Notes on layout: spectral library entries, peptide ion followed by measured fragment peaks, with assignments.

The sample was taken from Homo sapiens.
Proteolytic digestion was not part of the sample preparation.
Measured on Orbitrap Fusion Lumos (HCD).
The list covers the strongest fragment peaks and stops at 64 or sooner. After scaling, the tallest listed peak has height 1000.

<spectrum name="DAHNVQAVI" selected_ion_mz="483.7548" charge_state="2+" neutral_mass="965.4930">
<mz_values>110.071 120.081 129.102 131.070 132.102 136.076 143.118 157.134 159.113 171.113 187.071 187.108 199.095 200.103 203.139 231.170 250.154 277.638 310.643 313.156 319.156 324.130 324.640 333.153 337.649 339.695 346.161 351.646 360.159 368.672 409.219 437.214 438.173 448.295 475.302 479.238 509.246 520.252 537.242 538.261 550.273 554.269 608.281 648.277 665.301 678.383 690.444 708.343 718.326 719.311 723.314 736.338 736.409 746.348 747.422 764.357 779.430 783.450 807.407 810.521 817.388 818.380 835.401 907.572</mz_values>
<intensity_values>68 78 76 32 377 154 92 49 64 63 35 31 54 30 52 132 31 79 53 36 46 84 33 183 33 38 54 36 63 100 82 114 200 39 36 29 70 58 347 51 68 76 29 30 464 39 38 81 46 141 30 1000 69 41 47 117 38 38 55 29 28 42 254 33</intensity_values>
<annotation>"imm H" "" "" "" "y1" "" "int. AV-CO" "" "" "int. AV" "b2" "" "" "int. QA" "" "y2" "" "" "" "" "" "b3" "b6-NH3²⁺" "b6²⁺" "" "" "" "" "b7-NH3²⁺" "b7²⁺" "" "" "b4" "" "" "int. HNVQ" "a5" "" "b5" "" "" "" "" "b6-NH3" "b6" "" "" "a7" "b7-H2O" "b7-NH3" "" "b7" "" "" "" "" "" "" "a8" "" "b8-H2O" "b8-NH3" "b8" ""</annotation>
</spectrum>
Confidence: 0.99